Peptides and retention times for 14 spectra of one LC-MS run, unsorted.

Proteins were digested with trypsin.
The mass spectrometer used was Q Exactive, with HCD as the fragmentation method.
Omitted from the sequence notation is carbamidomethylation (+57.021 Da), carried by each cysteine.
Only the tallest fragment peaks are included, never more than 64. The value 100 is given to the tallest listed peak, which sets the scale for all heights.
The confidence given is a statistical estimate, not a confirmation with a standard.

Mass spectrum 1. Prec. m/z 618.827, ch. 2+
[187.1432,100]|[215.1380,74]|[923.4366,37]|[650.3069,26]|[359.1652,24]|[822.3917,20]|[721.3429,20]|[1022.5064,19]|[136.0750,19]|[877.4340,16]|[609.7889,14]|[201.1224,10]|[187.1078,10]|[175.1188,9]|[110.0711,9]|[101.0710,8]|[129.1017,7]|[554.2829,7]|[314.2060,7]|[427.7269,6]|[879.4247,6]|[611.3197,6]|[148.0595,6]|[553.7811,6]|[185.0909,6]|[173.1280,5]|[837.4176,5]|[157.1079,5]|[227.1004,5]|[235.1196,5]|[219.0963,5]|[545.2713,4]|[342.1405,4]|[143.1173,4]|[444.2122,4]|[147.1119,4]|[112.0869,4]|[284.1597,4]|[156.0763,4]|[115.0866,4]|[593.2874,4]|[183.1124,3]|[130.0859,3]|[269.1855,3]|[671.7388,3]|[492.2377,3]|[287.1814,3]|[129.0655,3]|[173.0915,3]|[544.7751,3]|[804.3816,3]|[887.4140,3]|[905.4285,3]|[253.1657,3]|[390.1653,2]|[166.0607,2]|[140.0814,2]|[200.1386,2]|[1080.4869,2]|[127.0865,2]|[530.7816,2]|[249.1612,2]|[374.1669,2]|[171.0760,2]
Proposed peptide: TLVTTAGTTSER, probability 99%
Ion assignments: [(101.0710, "internal AG-28"), (112.0869, "imm(R-17)"), (129.0655, "internal AG"), (157.1079, "y1-18"), (173.0915, "internal TA"), (173.1280, "internal VT-28"), (175.1188, "y1"), (183.1124, "internal VT-18"), (187.1432, "a2"), (201.1224, "internal VT"), (215.1380, "b2"), (314.2060, "b3"), (374.1669, "y3-17"), (492.2377, "y4"), (593.2874, "y5"), (650.3069, "y6"), (721.3429, "y7"), (804.3816, "y8-18"), (822.3917, "y8"), (905.4285, "y9-18"), (923.4366, "y9"), (1022.5064, "y10")]
Elution time: 28.7 minutes

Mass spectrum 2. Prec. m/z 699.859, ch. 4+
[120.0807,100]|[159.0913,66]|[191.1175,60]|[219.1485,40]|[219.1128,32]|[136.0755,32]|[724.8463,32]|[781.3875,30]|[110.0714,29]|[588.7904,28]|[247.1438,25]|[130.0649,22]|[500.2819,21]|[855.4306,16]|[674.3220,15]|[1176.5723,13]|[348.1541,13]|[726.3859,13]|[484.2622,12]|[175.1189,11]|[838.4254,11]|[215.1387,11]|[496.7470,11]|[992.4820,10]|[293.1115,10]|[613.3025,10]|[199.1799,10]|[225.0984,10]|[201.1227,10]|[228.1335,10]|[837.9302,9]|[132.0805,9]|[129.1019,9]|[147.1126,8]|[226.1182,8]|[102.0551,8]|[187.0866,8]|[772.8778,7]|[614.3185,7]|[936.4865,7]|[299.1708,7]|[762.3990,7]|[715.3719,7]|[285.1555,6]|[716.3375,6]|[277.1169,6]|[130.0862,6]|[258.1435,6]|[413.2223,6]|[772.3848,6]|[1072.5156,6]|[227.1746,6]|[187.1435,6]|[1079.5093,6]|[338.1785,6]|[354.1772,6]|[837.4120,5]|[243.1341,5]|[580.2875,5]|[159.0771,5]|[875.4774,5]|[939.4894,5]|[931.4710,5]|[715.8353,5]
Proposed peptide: FVVQGLYEWLLTGNPSHEIEAHTR, probability 99%
Ion assignments: [(102.0551, "imm(E)"), (110.0714, "imm(H)"), (120.0807, "imm(F)"), (136.0755, "imm(Y)"), (159.0771, "internal TG"), (159.0913, "imm(W)"), (175.1189, "y1"), (187.1435, "internal LT-28"), (199.1799, "internal LL-28"), (215.1387, "internal LT"), (219.1485, "a2"), (225.0984, "internal SH"), (227.1746, "internal LL"), (228.1335, "internal VQ"), (243.1341, "internal EI"), (247.1438, "b2"), (285.1555, "internal VQG"), (293.1115, "internal YE"), (299.1708, "internal QGL"), (413.2223, "y3"), (484.2622, "y4"), (496.7470, "y8^2"), (588.7904, "y10^2"), (613.3025, "y5"), (674.3220, "y12^2"), (715.8353, "y13-18^2"), (716.3375, "y13-17^2"), (724.8463, "y13^2"), (726.3859, "y6"), (772.3848, "y14-18^2"), (772.8778, "y14-17^2"), (781.3875, "y14^2"), (837.4120, "y7-18"), (837.9302, "y15^2"), (838.4254, "y15^2 isotope"), (855.4306, "y7"), (936.4865, "b8"), (992.4820, "y8"), (1079.5093, "y9"), (1176.5723, "y10")]
Elution time: 150.1 minutes

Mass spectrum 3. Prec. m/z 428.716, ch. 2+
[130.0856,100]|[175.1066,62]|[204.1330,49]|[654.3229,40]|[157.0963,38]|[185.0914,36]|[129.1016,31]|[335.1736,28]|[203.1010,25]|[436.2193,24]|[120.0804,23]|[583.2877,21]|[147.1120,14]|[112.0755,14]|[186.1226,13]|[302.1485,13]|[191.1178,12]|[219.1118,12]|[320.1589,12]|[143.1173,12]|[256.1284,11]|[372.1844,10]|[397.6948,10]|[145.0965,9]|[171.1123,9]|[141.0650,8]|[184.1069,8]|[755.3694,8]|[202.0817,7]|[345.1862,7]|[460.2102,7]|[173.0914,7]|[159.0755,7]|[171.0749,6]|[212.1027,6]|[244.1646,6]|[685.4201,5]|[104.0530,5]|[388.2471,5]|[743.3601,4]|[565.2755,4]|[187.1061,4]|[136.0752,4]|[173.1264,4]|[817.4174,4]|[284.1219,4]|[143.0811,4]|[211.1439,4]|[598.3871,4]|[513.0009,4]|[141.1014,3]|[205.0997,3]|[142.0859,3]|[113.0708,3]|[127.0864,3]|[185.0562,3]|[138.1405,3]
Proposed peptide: TTAFTMGK, probability 99%
Ion assignments: [(104.0530, "imm(M)"), (120.0804, "imm(F)"), (129.1016, "y1-18"), (130.0856, "y1-17"), (145.0965, "internal TA-28"), (147.1120, "y1"), (173.0914, "internal TA"), (175.1066, "a2"), (185.0914, "b2-18"), (186.1226, "y2-18"), (187.1061, "y2-17"), (191.1178, "internal AF-28"), (203.1010, "b2"), (204.1330, "y2"), (219.1118, "internal AF"), (256.1284, "b3-18"), (302.1485, "internal TAF-18"), (320.1589, "internal TAF"), (335.1736, "y3"), (436.2193, "y4"), (565.2755, "y5-18"), (583.2877, "y5"), (654.3229, "y6"), (755.3694, "y7")]
Elution time: 33.0 minutes

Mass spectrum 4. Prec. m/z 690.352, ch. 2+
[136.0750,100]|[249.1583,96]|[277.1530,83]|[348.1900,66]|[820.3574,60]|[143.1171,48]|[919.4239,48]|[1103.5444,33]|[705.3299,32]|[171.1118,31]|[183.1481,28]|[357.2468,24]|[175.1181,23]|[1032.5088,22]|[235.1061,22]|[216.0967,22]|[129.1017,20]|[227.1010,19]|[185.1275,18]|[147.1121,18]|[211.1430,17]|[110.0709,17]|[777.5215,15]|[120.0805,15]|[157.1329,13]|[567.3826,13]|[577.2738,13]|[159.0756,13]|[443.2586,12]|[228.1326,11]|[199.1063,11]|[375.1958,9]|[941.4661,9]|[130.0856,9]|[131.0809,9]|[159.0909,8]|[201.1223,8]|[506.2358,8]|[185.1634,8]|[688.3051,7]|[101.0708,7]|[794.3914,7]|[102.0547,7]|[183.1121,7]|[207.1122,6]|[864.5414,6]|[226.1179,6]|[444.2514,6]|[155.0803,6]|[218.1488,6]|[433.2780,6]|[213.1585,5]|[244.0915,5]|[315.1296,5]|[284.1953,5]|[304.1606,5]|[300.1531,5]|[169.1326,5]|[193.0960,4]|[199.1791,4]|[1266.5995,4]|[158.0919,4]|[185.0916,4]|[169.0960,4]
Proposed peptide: IYALVDQAMAER, probability 99%
Ion assignments: [(101.0708, "imm(Q)"), (102.0547, "imm(E)"), (136.0750, "imm(Y)"), (157.1329, "internal AL-28"), (158.0919, "y1-17"), (175.1181, "y1"), (185.1275, "internal AL"), (185.1634, "internal LV-28"), (207.1122, "internal YA-28"), (213.1585, "internal LV"), (216.0967, "internal DQ-28"), (235.1061, "internal YA"), (244.0915, "internal DQ"), (249.1583, "a2"), (277.1530, "b2"), (284.1953, "internal ALV"), (304.1606, "y2"), (315.1296, "internal DQA"), (348.1900, "b3"), (375.1958, "y3"), (443.2586, "b4-18"), (506.2358, "y4"), (577.2738, "y5"), (688.3051, "y6-17"), (705.3299, "y6"), (820.3574, "y7"), (919.4239, "y8"), (1032.5088, "y9"), (1103.5444, "y10"), (1266.5995, "y11")]
Elution time: 92.1 minutes

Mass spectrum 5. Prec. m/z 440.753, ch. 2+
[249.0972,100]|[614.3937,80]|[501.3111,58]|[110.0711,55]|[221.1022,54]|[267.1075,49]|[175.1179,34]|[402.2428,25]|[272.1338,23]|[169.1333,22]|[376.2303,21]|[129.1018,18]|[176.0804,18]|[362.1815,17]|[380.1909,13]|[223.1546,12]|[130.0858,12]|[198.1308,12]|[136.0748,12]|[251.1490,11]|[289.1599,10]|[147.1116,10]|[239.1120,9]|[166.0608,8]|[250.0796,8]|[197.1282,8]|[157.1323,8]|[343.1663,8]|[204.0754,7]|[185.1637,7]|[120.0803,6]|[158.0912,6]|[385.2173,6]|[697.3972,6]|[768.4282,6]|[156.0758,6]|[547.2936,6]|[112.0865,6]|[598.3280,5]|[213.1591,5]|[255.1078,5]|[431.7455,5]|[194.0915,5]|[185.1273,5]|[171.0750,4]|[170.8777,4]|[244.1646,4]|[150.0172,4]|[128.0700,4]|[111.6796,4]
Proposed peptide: EHLVINR, probability 99%
Ion assignments: [(110.0711, "imm(H)"), (112.0865, "imm(R-17)"), (158.0912, "y1-17"), (175.1179, "y1"), (185.1637, "internal LV-28"), (213.1591, "internal LV"), (223.1546, "internal HL-28"), (239.1120, "a2"), (249.0972, "b2-18"), (251.1490, "internal HL"), (267.1075, "b2"), (272.1338, "y2-17"), (289.1599, "y2"), (362.1815, "b3-18"), (376.2303, "y6^2"), (380.1909, "b3"), (385.2173, "y3-17"), (402.2428, "y3"), (431.7455, "prec-18^2"), (501.3111, "y4"), (614.3937, "y5")]
Elution time: 21.0 minutes

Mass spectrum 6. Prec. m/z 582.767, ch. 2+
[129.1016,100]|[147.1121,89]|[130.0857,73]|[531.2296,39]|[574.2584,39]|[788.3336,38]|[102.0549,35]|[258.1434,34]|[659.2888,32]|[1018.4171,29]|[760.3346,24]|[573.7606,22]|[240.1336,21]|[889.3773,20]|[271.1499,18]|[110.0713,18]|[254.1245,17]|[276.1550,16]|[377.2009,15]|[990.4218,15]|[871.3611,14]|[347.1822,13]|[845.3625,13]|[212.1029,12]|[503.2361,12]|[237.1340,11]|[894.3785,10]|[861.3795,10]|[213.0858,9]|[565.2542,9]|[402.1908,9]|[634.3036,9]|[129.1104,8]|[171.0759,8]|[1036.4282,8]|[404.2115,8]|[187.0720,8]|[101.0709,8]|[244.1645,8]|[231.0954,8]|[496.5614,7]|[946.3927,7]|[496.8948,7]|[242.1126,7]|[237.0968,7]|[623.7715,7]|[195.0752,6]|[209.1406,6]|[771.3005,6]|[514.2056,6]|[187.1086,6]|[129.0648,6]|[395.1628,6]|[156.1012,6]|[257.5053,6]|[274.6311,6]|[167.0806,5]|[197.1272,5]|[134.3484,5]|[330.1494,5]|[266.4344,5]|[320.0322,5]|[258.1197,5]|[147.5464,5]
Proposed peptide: NRMEQETEK, probability 99%
Ion assignments: [(101.0709, "imm(Q)"), (102.0549, "imm(E)"), (129.1016, "y1-18"), (130.0857, "y1-17"), (147.1121, "y1"), (213.0858, "internal ET-18"), (231.0954, "internal ET"), (254.1245, "b2-17"), (258.1434, "y2-18"), (271.1499, "b2"), (276.1550, "y2"), (330.1494, "b5^2"), (377.2009, "y3"), (402.1908, "b3"), (503.2361, "a4"), (514.2056, "b4-17"), (531.2296, "b4"), (573.7606, "prec-18^2"), (574.2584, "prec-17^2"), (634.3036, "y5"), (659.2888, "b5"), (760.3346, "a6"), (771.3005, "b6-17"), (788.3336, "b6"), (861.3795, "a7"), (871.3611, "b7-18"), (889.3773, "b7"), (894.3785, "y7"), (990.4218, "a8"), (1018.4171, "b8")]
Elution time: 6.2 minutes

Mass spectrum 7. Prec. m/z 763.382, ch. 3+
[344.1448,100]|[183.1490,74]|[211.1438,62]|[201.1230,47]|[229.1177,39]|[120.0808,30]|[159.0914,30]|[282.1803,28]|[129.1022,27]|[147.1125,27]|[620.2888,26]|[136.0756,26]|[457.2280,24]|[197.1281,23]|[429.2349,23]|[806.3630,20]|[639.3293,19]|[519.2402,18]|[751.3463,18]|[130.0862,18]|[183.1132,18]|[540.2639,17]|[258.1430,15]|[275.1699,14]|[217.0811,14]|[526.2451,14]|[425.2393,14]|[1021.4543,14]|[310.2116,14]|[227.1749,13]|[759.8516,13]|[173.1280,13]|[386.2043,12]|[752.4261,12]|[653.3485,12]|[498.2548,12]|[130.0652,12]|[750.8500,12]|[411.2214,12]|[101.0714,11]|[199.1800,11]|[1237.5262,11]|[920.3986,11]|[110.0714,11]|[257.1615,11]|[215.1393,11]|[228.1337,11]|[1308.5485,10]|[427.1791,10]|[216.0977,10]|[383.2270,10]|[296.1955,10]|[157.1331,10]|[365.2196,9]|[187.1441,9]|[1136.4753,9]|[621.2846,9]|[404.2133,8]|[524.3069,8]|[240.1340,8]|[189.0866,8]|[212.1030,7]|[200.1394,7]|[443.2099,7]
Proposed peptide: LDDILTVPLATDTNWTDEQK, probability 99%
Ion assignments: [(101.0714, "imm(Q)"), (129.1022, "y1-18"), (130.0862, "y1-17"), (147.1125, "y1"), (159.0914, "imm(W)"), (183.1490, "internal PL-28"), (187.1441, "internal LT-28"), (189.0866, "internal TD-28"), (197.1281, "internal VP"), (199.1800, "internal IL-28"), (201.1230, "a2"), (211.1438, "internal PL"), (215.1393, "internal LT"), (216.0977, "internal TN"), (217.0811, "internal TD"), (227.1749, "internal IL"), (229.1177, "b2"), (257.1615, "y2-18"), (258.1430, "y2-17"), (275.1699, "y2"), (282.1803, "internal PLA"), (310.2116, "internal VPL"), (344.1448, "b3"), (383.2270, "internal PLAT"), (386.2043, "y3-18"), (404.2133, "y3"), (429.2349, "a4"), (457.2280, "b4"), (498.2548, "internal PLATD"), (519.2402, "y4"), (620.2888, "y5"), (653.3485, "b6-18"), (750.8500, "y13-18^2"), (751.3463, "y13-17^2"), (752.4261, "b7-18"), (759.8516, "y13^2"), (806.3630, "y6"), (920.3986, "y7"), (1021.4543, "y8"), (1136.4753, "y9"), (1237.5262, "y10"), (1308.5485, "y11")]
Elution time: 138.1 minutes

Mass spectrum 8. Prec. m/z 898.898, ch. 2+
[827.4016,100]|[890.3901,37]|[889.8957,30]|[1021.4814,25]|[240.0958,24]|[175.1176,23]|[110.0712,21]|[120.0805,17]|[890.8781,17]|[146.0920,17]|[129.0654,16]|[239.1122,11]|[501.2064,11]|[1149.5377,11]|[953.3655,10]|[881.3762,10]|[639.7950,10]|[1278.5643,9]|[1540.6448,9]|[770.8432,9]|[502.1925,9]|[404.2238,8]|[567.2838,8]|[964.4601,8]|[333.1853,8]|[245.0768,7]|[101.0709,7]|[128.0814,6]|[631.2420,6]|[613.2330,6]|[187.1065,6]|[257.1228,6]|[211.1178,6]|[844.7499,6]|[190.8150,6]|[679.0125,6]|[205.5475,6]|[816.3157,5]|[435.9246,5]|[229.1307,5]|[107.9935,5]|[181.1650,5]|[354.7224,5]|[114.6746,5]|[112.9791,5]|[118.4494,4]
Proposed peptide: QQFDEQGHPYYASAR, probability 99%
Ion assignments: [(101.0709, "a1"), (110.0712, "imm(H)"), (120.0805, "imm(F)"), (175.1176, "y1"), (229.1307, "a2"), (239.1122, "b2-18"), (240.0958, "b2-17"), (245.0768, "internal DE"), (257.1228, "b2"), (333.1853, "y3"), (404.2238, "y4"), (501.2064, "b4-18"), (502.1925, "b4-17"), (567.2838, "y5"), (639.7950, "y11^2"), (770.8432, "y13^2"), (816.3157, "b7-17"), (827.4016, "y7"), (889.8957, "prec-18^2"), (890.3901, "prec-17^2"), (953.3655, "b8-17"), (964.4601, "y8"), (1021.4814, "y9"), (1149.5377, "y10")]
Elution time: 43.0 minutes

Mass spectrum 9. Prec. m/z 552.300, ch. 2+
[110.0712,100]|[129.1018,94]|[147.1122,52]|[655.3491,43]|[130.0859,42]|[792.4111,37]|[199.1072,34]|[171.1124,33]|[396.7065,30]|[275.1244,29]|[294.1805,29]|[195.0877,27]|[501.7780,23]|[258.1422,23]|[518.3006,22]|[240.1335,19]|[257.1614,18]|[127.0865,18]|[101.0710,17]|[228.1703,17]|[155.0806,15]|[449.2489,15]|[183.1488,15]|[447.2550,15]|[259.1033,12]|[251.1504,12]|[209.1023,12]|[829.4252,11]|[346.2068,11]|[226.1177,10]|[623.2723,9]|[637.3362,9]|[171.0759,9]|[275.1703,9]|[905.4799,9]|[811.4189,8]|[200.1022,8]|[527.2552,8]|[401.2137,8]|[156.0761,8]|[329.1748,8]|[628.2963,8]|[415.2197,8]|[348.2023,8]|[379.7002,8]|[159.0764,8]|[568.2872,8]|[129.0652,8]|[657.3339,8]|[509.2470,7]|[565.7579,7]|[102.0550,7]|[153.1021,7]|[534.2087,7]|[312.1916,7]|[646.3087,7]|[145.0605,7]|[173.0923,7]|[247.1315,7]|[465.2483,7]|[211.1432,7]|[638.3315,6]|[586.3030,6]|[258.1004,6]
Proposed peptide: TPIHHATAQK, probability 99%
Ion assignments: [(101.0710, "imm(Q)"), (110.0712, "imm(H)"), (129.1018, "y1-18"), (130.0859, "y1-17"), (147.1122, "y1"), (155.0806, "internal AT-18"), (171.1124, "a2"), (173.0923, "internal AT"), (183.1488, "internal PI-28"), (199.1072, "b2"), (200.1022, "internal AQ"), (209.1023, "internal HA"), (211.1432, "internal PI"), (247.1315, "internal HH-28"), (251.1504, "internal IH"), (257.1614, "y2-18"), (258.1422, "y2-17"), (275.1244, "internal HH"), (275.1703, "y2"), (294.1805, "b3-18"), (312.1916, "b3"), (329.1748, "b6^2"), (346.2068, "y3"), (348.2023, "internal PIH"), (379.7002, "b7^2"), (396.7065, "y7^2"), (415.2197, "b8^2"), (447.2550, "y4"), (449.2489, "b4"), (501.7780, "y9^2"), (518.3006, "y5"), (586.3030, "b5"), (637.3362, "y6-18"), (638.3315, "y6-17"), (655.3491, "y6"), (657.3339, "b6"), (792.4111, "y7"), (811.4189, "b8-18"), (829.4252, "b8"), (905.4799, "y8")]
Elution time: 3.0 minutes

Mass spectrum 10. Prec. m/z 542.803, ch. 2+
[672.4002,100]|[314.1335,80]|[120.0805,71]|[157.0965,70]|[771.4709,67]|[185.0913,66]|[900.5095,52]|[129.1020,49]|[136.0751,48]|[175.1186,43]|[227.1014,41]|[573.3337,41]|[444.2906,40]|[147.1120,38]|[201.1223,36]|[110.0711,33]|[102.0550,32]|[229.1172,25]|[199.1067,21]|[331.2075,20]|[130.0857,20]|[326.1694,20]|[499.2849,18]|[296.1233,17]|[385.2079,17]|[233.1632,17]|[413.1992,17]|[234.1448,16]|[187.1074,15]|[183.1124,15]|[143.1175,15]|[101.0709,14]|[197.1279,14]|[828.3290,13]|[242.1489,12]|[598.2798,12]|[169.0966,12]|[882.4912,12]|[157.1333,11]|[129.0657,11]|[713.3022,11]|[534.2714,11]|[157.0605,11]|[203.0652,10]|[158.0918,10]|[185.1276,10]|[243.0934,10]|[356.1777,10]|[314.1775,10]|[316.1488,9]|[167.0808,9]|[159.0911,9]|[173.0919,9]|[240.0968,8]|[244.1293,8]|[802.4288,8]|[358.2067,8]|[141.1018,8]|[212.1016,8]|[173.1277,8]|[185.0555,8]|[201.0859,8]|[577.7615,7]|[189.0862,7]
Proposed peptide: SPEVVELGVR, probability 99%
Ion assignments: [(102.0550, "imm(E)"), (157.0965, "a2"), (158.0918, "y1-17"), (167.0808, "b2-18"), (175.1186, "y1"), (185.0913, "b2"), (199.1067, "internal PE-28"), (201.1223, "internal EV-28"), (227.1014, "internal PE"), (229.1172, "internal EV"), (296.1233, "b3-18"), (314.1335, "b3"), (314.1775, "y3-17"), (326.1694, "internal PEV"), (331.2075, "y3"), (385.2079, "a4"), (413.1992, "b4"), (444.2906, "y4"), (499.2849, "y9^2"), (573.3337, "y5"), (672.4002, "y6"), (771.4709, "y7"), (900.5095, "y8")]
Elution time: 63.7 minutes

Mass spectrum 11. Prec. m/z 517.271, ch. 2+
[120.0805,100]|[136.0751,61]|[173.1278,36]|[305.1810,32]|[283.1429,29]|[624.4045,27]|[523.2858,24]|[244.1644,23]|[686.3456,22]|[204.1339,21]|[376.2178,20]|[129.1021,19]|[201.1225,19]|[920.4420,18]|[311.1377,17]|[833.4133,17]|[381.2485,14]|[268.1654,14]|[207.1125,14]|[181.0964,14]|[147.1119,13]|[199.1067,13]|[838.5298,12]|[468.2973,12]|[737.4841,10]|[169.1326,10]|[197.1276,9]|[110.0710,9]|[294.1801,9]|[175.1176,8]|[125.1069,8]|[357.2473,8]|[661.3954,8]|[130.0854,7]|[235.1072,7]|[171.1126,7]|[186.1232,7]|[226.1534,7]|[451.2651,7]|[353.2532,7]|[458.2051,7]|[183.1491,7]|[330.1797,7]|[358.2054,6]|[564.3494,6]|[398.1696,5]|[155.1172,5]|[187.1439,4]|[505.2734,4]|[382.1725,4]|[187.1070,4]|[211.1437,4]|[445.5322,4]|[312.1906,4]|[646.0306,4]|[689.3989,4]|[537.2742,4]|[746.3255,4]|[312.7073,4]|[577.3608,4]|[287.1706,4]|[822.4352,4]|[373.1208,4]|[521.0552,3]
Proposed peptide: LSFYFATGK, probability 99%
Ion assignments: [(120.0805, "imm(F)"), (129.1021, "y1-18"), (130.0854, "y1-17"), (136.0751, "imm(Y)"), (147.1119, "y1"), (173.1278, "a2"), (186.1232, "y2-18"), (187.1070, "y2-17"), (201.1225, "b2"), (204.1339, "y2"), (207.1125, "internal SF-28"), (235.1072, "internal SF"), (283.1429, "internal FY-28"), (287.1706, "y3-18"), (305.1810, "y3"), (311.1377, "internal FY"), (330.1797, "b3-18"), (358.2054, "y4-18"), (376.2178, "y4"), (382.1725, "internal YFA"), (398.1696, "internal SFY"), (458.2051, "internal FYF"), (505.2734, "y5-18"), (523.2858, "y5"), (686.3456, "y6"), (833.4133, "y7"), (920.4420, "y8")]
Elution time: 95.9 minutes

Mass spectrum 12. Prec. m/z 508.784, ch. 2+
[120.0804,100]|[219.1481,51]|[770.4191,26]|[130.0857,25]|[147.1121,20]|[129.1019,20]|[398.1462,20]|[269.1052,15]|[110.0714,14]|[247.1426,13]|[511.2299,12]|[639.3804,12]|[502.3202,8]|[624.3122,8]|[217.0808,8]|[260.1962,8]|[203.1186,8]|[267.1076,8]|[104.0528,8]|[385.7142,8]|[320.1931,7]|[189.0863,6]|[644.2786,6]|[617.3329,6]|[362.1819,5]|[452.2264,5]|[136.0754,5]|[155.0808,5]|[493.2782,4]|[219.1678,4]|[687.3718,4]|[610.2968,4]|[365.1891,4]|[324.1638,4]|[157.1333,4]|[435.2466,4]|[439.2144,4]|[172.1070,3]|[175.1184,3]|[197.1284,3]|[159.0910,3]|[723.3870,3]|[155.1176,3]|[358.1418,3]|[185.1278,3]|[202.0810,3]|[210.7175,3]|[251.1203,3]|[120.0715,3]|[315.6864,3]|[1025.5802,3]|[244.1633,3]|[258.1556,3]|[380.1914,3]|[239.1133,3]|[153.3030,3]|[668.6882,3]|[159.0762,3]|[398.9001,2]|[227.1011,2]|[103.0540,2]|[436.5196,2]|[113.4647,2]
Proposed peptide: FVMHELLK, probability 99%
Ion assignments: [(104.0528, "imm(M)"), (110.0714, "imm(H)"), (120.0804, "imm(F)"), (129.1019, "y1-18"), (130.0857, "y1-17"), (147.1121, "y1"), (219.1481, "a2"), (239.1133, "internal HE-28"), (247.1426, "b2"), (260.1962, "y2"), (267.1076, "internal HE"), (269.1052, "internal MH"), (320.1931, "y5^2"), (362.1819, "internal HEL-18"), (380.1914, "internal HEL"), (385.7142, "y6^2"), (398.1462, "internal MHE"), (435.2466, "y7^2"), (493.2782, "internal HELL"), (502.3202, "y4"), (511.2299, "internal MHEL"), (639.3804, "y5"), (644.2786, "b5"), (770.4191, "y6")]
Elution time: 62.6 minutes

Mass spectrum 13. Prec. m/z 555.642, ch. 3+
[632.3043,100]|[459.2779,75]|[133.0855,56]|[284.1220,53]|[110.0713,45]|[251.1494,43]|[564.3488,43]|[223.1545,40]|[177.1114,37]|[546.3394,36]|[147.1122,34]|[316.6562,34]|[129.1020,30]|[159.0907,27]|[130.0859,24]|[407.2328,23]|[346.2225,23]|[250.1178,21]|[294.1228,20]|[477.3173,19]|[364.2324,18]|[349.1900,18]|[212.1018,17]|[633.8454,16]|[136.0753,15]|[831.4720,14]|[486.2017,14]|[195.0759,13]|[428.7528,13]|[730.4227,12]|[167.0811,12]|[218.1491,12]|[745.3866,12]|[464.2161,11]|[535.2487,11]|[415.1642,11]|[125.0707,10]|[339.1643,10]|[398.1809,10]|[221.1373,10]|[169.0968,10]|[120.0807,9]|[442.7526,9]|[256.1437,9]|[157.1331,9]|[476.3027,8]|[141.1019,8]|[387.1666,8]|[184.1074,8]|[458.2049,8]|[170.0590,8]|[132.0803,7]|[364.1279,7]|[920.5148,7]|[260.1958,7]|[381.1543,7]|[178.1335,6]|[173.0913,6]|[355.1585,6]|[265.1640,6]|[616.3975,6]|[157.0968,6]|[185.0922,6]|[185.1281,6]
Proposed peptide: HILISPSTALPADMAK, probability 99%
Ion assignments: [(110.0713, "imm(H)"), (129.1020, "y1-18"), (130.0859, "y1-17"), (141.1019, "internal PA-28"), (147.1122, "y1"), (157.0968, "internal SP-28"), (157.1331, "internal AL-28"), (167.0811, "internal SP-18"), (169.0968, "internal PA"), (173.0913, "internal TA"), (185.0922, "internal SP"), (185.1281, "internal AL"), (218.1491, "y2"), (223.1545, "a2"), (251.1494, "b2"), (284.1220, "internal PAD"), (316.6562, "y6^2"), (346.2225, "b3-18"), (349.1900, "y3"), (364.2324, "b3"), (415.1642, "internal PADM"), (464.2161, "y4"), (477.3173, "b4"), (486.2017, "internal PADMA"), (535.2487, "y5"), (546.3394, "b5-18"), (564.3488, "b5"), (632.3043, "y6"), (730.4227, "b7-18"), (745.3866, "y7"), (831.4720, "b8-18"), (920.5148, "b9")]
Elution time: 85.4 minutes

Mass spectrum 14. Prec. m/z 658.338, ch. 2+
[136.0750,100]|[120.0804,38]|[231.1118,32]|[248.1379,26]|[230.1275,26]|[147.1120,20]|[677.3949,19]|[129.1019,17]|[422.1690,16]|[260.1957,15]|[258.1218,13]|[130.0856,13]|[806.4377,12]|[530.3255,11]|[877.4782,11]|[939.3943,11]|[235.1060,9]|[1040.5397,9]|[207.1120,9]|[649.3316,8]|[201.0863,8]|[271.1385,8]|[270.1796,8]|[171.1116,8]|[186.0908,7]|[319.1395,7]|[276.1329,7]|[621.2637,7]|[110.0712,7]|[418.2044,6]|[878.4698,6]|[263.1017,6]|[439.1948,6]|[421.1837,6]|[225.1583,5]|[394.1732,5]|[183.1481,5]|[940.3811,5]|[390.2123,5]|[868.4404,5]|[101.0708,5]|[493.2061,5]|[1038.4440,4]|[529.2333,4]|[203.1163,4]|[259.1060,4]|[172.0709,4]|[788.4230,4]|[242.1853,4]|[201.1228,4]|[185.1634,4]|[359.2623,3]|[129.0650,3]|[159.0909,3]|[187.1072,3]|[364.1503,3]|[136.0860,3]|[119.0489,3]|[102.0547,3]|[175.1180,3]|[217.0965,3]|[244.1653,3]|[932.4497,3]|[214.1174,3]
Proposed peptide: QFYAEFGNVLK, probability 99%
Ion assignments: [(101.0708, "a1"), (102.0547, "imm(E)"), (120.0804, "imm(F)"), (129.1019, "y1-18"), (130.0856, "y1-17"), (136.0750, "imm(Y)"), (147.1120, "y1"), (172.0709, "internal GN"), (201.0863, "internal AE"), (207.1120, "internal YA-28"), (214.1174, "internal NV"), (235.1060, "internal YA"), (242.1853, "y2-18"), (248.1379, "a2"), (258.1218, "b2-18"), (259.1060, "b2-17"), (260.1957, "y2"), (271.1385, "internal GNV"), (276.1329, "b2"), (319.1395, "internal FGN"), (359.2623, "y3"), (364.1503, "internal YAE"), (418.2044, "internal FGNV"), (421.1837, "b3-18"), (422.1690, "b3-17"), (439.1948, "b3"), (493.2061, "b4-17"), (530.3255, "y5"), (621.2637, "b5-18"), (649.3316, "prec-18^2"), (677.3949, "y6"), (788.4230, "y7-18"), (806.4377, "y7"), (877.4782, "y8"), (939.3943, "b8-18"), (940.3811, "b8-17"), (1040.5397, "y9")]
Elution time: 104.3 minutes